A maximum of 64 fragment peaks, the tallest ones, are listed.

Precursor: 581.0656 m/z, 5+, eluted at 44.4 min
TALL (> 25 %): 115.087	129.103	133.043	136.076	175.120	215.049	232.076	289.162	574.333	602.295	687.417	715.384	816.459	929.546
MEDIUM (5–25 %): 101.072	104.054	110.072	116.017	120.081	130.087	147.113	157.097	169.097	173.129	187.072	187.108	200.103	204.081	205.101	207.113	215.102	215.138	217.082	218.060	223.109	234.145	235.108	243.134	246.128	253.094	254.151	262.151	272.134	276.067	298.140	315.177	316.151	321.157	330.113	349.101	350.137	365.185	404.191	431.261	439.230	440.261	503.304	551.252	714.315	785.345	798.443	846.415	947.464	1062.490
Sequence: KSDDHTTVLKDATDTAAC[Carbamidomethyl]DAAYADMSK [0.60]; alternatively other [0.40]
Observed mass: 2900.292 Da
Peak identities: 136.076 = imm Y, 129.103 = y1-H2O, 133.043 = imm C(cam), 234.145 = y2, 104.054 = imm M, 147.113 = y1, 110.072 = imm H, 130.087 = y1-NH3, 551.252 = y5, 785.345 = b7, 365.185 = y3, 714.315 = y6
Further peaks fit a co-eluting peptide: VDTMLYTYR (2+, m/z 581.29): 175.120 = y1, 215.102 = b2, 316.151 = b3, 439.230 = y3, 602.295 = y4, 715.384 = y5, 947.464 = y7, 1062.490 = y8

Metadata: Sample conditions: material: cell pellet. Digest: trypsin. MS instrument: Q Exactive.